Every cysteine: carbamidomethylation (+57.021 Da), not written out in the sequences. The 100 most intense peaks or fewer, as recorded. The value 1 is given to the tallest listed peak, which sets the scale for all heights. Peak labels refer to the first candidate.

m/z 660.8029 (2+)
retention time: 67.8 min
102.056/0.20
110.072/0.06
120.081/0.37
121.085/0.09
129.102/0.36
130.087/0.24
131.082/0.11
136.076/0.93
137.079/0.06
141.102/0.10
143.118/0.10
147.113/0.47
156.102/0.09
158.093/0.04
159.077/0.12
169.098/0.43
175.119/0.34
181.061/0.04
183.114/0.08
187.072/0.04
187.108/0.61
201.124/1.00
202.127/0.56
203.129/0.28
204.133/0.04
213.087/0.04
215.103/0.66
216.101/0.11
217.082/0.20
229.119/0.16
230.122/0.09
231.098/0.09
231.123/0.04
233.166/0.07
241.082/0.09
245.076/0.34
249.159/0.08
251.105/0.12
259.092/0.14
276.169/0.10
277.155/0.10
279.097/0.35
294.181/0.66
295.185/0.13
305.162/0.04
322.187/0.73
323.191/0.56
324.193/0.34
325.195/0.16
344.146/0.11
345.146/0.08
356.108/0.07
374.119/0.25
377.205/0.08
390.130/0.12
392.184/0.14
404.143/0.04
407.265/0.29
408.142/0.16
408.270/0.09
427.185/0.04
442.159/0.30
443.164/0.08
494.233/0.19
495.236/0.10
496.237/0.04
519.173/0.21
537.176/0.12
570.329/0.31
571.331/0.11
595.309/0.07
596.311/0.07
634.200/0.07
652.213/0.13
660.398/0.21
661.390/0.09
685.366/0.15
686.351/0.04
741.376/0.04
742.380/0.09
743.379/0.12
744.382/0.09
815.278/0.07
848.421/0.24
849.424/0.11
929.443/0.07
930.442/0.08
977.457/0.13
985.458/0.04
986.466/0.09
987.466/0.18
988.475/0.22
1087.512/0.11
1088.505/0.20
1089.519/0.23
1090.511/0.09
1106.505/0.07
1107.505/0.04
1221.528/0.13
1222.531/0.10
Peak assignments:
ion	m/z
y1 +K	147.11
y2 +F	294.18
y3 +L	407.27
y4 +Y	570.33
y6 +YD	848.42
y7 +E	977.46
y8 +E	1106.51
y9 +D	1221.53
b2 +VD	215.10
b3 +E	344.15
y1-H2O	129.10
y1-NH3	130.09
y2-H2O	276.17
y2-NH3	277.16
a2	187.11
internal DEE-H2O	356.11
internal DEE	374.12
internal EYD-H2O	390.13
internal DYL	392.18
internal EYD	408.14
internal YDY	442.16
E immonium	102.06
F immonium	120.08
Y immonium	136.08
F immonium isotope	121.09
Y immonium isotope	137.08
y2 isotope	295.19
y3 isotope	408.27
internal YDY isotope	443.16
y4 isotope	571.33
y6 isotope	849.42
y8 isotope	1107.51
y9 isotope	1222.53
Peptide: VDEEYDYLFK [99%]
Formula: C62H85N11O21 | Mass error: -0.7 ppm | Source protein: Uncharacterized protein (PTTT1_LOCUS17325, A0A8J9X3R6) | Protein's organism: Phaeodactylum tricornutum | Stretches of unproven order: Y5-D6

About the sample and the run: The origin of the sample is Phaeodactylum tricornutum. The sample: strain: Pt1 CCMP2561; material: cells; time: 7 days. Digestion was done with trypsin. MS2 spectra: HCD, acquired on Q Exactive HF.